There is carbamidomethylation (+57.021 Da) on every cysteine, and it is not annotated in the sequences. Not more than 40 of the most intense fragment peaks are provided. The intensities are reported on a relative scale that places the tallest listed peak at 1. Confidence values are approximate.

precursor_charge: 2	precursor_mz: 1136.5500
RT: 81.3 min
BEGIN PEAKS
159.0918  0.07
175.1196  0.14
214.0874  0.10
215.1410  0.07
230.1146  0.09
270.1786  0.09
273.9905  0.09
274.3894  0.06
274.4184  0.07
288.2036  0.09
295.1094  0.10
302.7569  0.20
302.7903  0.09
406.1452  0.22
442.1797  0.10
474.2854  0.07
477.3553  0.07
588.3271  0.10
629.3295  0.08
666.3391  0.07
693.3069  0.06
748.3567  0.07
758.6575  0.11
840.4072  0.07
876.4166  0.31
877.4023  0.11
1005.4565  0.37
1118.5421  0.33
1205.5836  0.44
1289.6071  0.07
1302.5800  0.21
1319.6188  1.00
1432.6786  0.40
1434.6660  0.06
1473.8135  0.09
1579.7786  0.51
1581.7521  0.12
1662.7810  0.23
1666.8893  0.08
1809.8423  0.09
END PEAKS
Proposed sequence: IGVEFM[+15.9949]FINSLEQCNWIR
P(correct): 99%
Other contenders: n/a
Molecular formula: C102H154N26O29S2
Mass error: +1.7 ppm
Intensity explained: 62%
Bonds covered: 13 of 17
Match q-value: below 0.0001
Species: Drosophila melanogaster
Measured neutral mass: 2271.085 Da
Marked peaks:
ion	m/z
y1	175.1196
y2	288.2036
y3	474.2854
y4	588.3271
y5	748.3567
y6	876.4166
y7	1005.4565
y8	1118.5421
y9	1205.5836
y10	1319.6188
y12	1579.7786
b3	270.1786
b7	840.4072
y10-NH3	1302.5800
b6-CH4SO	629.3295
internal-FM[+15.9949]	295.1094
internal-FM[+15.9949]F	442.1797
immonium W	159.0918

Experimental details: The sample was taken from Drosophila melanogaster. Protease for the digest: trypsin. The fragmentation method was HCD, and the measurements were made on Q Exactive HF.